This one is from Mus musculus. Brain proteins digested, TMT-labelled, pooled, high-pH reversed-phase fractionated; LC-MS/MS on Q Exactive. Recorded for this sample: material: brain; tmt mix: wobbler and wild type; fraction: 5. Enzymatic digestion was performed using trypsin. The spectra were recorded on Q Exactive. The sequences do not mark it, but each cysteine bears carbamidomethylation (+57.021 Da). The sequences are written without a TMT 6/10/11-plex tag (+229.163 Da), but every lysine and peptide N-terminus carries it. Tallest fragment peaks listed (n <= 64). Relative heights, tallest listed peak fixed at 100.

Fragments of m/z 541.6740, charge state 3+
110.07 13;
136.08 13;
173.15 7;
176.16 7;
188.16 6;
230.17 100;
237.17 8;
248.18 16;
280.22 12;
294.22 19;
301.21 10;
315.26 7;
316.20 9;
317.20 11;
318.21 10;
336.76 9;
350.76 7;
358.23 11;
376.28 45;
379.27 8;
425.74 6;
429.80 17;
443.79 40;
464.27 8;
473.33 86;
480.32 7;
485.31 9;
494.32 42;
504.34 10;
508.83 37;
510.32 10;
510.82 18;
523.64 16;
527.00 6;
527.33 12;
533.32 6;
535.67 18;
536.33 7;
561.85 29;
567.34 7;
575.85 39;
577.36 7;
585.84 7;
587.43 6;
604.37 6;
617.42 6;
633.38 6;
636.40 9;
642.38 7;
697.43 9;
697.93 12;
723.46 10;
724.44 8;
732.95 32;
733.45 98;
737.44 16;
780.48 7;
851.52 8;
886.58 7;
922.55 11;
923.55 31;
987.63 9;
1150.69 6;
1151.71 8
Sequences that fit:
1. KLGETYPK, very high
Mods: only the fixed ones | Molecular formula: C67[13C]12H130N13[15N]3O19 | Monoisotopic mass: 1622.0012 Da | Precursor error: -0.6 ppm | Intensity explained: 45% | Source protein: Aminopeptidase B (Rnpep, Q8VCT3) | Residues: 555-562
Annotation: 136.08: Imm-Y, 230.17: cleaved tag, 237.17: y2++, 294.22: b1++, 350.76: b2++, 376.28: y1, 379.27: b3++, 443.79: b4++, 473.33: y2, 485.31: b5-H2O++, 494.32: b5++, 535.67: precursor-H2O+++, 575.85: b6++, 587.43: b1, 636.40: y3, 737.44: y4, 886.58: b4, 987.63: b5, 1150.69: b6